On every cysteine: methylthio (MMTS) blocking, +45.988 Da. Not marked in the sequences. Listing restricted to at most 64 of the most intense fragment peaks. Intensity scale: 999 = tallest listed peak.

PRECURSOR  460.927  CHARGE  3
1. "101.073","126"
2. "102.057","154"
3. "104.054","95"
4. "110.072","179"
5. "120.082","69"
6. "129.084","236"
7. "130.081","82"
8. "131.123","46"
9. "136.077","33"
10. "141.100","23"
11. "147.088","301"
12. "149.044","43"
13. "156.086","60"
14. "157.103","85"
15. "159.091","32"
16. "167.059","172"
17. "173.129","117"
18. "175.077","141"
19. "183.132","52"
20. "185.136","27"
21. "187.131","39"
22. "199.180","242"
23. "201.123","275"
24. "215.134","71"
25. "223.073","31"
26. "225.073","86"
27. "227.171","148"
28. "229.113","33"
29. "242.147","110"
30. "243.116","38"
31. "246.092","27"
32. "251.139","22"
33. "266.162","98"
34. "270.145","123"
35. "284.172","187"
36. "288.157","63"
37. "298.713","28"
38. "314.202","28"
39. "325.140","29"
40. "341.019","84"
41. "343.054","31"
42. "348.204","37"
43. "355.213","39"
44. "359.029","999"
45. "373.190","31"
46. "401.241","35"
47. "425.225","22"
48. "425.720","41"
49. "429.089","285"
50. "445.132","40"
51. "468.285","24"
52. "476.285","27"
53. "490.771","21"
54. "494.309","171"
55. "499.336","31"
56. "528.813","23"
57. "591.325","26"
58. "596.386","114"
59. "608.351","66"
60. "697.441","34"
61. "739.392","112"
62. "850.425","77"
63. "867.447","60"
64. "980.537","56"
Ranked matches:
1) SSLLLQMNPIHK (99%)
Intensity explained: 24%; Source protein: Glutathione S-transferase (KY290_011643, A0ABQ7W1A1); Residues: 41-52; Order not shown by the fragments: S1-L3, P9-I10, H11-K12
Peak annotations: [(104.054, "imm. M"), (110.072, "imm. H"), (266.162, "y2-18"), (270.145, "b3-18"), (284.172, "y2"), (288.157, "b3"), (348.204, "int(PIH)"), (373.190, "int(LQM)"), (401.241, "b4"), (425.720, "y7-17(2+)"), (490.771, "y8(2+)"), (494.309, "y4"), (591.325, "y5-17"), (608.351, "y5"), (739.392, "y6"), (850.425, "y7-17"), (867.447, "y7"), (980.537, "y8")]

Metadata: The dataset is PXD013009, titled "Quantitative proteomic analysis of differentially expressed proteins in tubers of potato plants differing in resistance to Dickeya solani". Organism: Solanum tuberosum. Conditions of this sample: material: tuber tissue. Protease: trypsin. The data come from Q Exactive.